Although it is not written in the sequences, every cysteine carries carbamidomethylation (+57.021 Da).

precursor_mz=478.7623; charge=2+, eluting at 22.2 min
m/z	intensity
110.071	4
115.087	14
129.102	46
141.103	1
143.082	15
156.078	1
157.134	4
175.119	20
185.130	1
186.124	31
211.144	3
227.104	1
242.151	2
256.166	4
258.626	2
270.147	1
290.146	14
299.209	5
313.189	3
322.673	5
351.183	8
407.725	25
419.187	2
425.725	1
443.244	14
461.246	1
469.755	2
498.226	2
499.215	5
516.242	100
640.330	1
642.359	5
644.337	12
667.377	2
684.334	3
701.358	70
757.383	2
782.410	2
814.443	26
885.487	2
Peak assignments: y1 +R at 175.119 | y2 +D at 290.146 | y3 +E at 419.187 | y4 +P at 516.242 | y4^2+ at 258.626 | y5 +K at 644.337 | y5^2+ at 322.673 | y6 +G at 701.358 | y6^2+ at 351.183 | y7 +L at 814.443 | y7^2+ at 407.725 | y8 +A at 885.487 | y8^2+ at 443.244 | b2 +AA at 143.082 | b3 +L at 256.166 | b4 +G at 313.189 | b7 +KPE at 667.377 | b8 +D at 782.410 | y4-NH3 at 499.215 | y6-NH3 at 684.334 | a2 at 115.087 | precursor-H2O^2+ at 469.755 | int. AL-CO at 157.134 | int. AL at 185.130 | int. GK at 186.124 | int. PE at 227.104 | int. ALG at 242.151 | int. LGK at 299.209
Call: AALGKPEDR, probability 99%
Modifications: none; Calculated mass: 955.5087 Da; Matched intensity: 85%; Bond coverage: 8 of 8; Protein: D-dopachrome decarboxylase (ddt, Q6IQL4); Peptide ends: one end was not made by the enzyme; Residues the ladder does not order: none

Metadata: The material is from Danio rerio. Experimental condition: material: gut; genotype: wild type. The digestion used trypsin. How were the spectra acquired? On Orbitrap Exploris 480, using HCD.